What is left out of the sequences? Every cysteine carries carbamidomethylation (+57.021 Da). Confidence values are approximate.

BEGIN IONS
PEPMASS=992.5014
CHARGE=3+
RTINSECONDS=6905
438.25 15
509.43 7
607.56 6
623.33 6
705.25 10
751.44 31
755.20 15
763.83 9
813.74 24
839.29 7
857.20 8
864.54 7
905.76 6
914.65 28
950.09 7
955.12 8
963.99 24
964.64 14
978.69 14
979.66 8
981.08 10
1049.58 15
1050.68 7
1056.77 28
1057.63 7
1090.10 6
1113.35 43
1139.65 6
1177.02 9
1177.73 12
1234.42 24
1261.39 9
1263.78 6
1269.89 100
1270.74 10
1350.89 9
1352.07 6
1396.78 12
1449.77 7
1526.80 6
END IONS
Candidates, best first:
* FR[Label:13C(6)15N(4)]DSVHSGMDALTVVSDVANIQNAPGVR[Label:13C(6)15N(4)] - probable, 90%
Mods: a heavy SILAC label on R2 and a heavy SILAC label on R28
Precursor mass error: -0.3 ppm
Cleavages seen: 13 of 27
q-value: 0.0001
Organism: Staphylococcus aureus
Neutral mass: 2974.482 Da
Order not fixed by the main ion series: F1-S7, G8-A11, L12-V14, P25-R28
Fragment assignments:
438.25 y4
509.43 y5
607.56 b11^2
623.33 y6
751.44 y7
755.20 b14-H2O^2 or b14-NH3^2
763.83 b14^2
813.74 b15^2
839.29 b7
857.20 b16^2
864.54 y8
914.65 b17^2
955.12 b18-H2O^2
963.99 b18^2
978.69 y9
979.66 y9 M+1
1049.58 y10
1050.68 y10 M+1
1056.77 b20^2
1113.35 b21^2
1177.02 b22^2
1234.42 b23^2
1263.78 y12
1269.89 b24^2
1350.89 y13
1352.07 y13 M+1
1449.77 y14
1526.80 b14

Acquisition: Species of origin: Staphylococcus aureus subsp. aureus str. Newman. Enzymatic digestion was performed using trypsin. Fragmentation was done with CID. Fragment masses are of low resolution, good to about 0.5 m/z.